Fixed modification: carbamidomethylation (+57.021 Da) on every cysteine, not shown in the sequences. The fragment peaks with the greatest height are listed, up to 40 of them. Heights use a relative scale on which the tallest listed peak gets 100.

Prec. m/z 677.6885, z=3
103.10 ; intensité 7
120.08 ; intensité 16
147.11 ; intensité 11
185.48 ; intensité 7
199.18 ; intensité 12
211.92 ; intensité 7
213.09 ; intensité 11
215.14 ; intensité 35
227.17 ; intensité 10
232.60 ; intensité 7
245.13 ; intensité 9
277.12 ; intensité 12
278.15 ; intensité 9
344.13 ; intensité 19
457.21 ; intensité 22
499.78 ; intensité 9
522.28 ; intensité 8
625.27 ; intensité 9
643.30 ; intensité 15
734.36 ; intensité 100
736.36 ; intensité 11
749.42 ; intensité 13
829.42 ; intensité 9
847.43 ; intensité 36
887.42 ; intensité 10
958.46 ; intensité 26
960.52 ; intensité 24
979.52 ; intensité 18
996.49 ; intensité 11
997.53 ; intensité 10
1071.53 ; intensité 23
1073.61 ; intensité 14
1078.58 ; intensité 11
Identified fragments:
m/z 147.11: y1
m/z 278.15: y2
m/z 522.28: y4
m/z 734.36: y6
m/z 847.43: y7
m/z 960.52: y8
m/z 1073.61: y9
m/z 643.30: b6
m/z 887.42: b8
m/z 958.46: b9
m/z 1071.53: b10
m/z 829.42: y7-H2O
m/z 215.14: a2
m/z 199.18: int(LL-CO)
m/z 213.09: int(PD)
m/z 227.17: int(LL)
m/z 245.13: int(PF)
m/z 344.13: int(PDM)
m/z 457.21: int(LPDM)
m/z 120.08: immonium F
Top candidate: EIVGDEPFALLLPDMIMK
Confidence: 0.99
Modified residues: none; Mass error: -1.6 ppm; Bonds covered: 9 of 17; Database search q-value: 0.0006; Observed mass: 2030.044 Da; Residues whose order the peaks leave open: E1-E6, P7-F8, P13-D14, M15-I16

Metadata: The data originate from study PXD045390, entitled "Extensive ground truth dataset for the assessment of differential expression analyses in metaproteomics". Peptides were generated by digestion with trypsin. Recorded with HCD fragmentation (instrument: Orbitrap Exploris 480).